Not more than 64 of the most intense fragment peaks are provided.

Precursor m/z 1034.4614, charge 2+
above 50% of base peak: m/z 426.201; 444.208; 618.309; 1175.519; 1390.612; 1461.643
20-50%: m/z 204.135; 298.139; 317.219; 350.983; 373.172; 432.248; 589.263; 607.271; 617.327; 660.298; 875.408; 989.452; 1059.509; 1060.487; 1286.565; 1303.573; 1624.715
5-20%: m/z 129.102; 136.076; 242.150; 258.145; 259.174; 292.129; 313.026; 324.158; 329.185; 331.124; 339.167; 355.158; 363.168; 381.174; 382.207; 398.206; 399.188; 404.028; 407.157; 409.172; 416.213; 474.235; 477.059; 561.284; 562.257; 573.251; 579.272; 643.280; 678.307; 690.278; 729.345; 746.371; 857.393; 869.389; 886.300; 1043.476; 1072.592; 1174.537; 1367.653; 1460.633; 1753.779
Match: DSLGAYASQDANEQGQ(deam)DLGK, probability 0.98
Modified residues: deamidation on Q16 | Chemical formula: C84H130N24O37 | Mass error: +2.6 ppm | Matched intensity: 77% | Protein: 182 kDa tankyrase-1-binding protein (TNKS1BP1, Q9C0C2) | Position in protein: 892-911 | Protein's organism: Homo sapiens | Measured neutral mass: 2066.908 Da | Residues whose order the peaks leave open: D1-G4, G19-K20
Ions assigned: 129.102 (y1-H2O) | 136.076 (Y immonium) | 204.135 (y2) | 242.150 (internal-LGA) | 258.145 (internal-SLG) | 292.129 (internal-GAY) | 298.139 (b3-H2O) | 317.219 (y3) | 331.124 (internal-SQD) | 355.158 (b4-H2O) | 363.168 (internal-GAYA) | 373.172 (b4) | 416.213 (a5) | 426.201 (b5-H2O) | 432.248 (y4) | 444.208 (b5) | 561.284 (y5) | 589.263 (b6-H2O) | 607.271 (b6) | 618.309 (y6) | 643.280 (y12-H2O++) | 660.298 (b7-H2O) | 678.307 (b7) | 729.345 (y7-NH3) | 746.371 (y7) | 857.393 (y8-H2O) | 875.408 (y8) | 989.452 (y9) | 1043.476 (y10-NH3) | 1060.487 (y10) | 1175.519 (y11) | 1286.565 (y12-NH3) | 1303.573 (y12) | 1390.612 (y13) | 1461.643 (y14) | 1624.715 (y15)

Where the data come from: Species of origin: Homo sapiens. Peptides were generated by digestion with trypsin. Precursors were fragmented using HCD.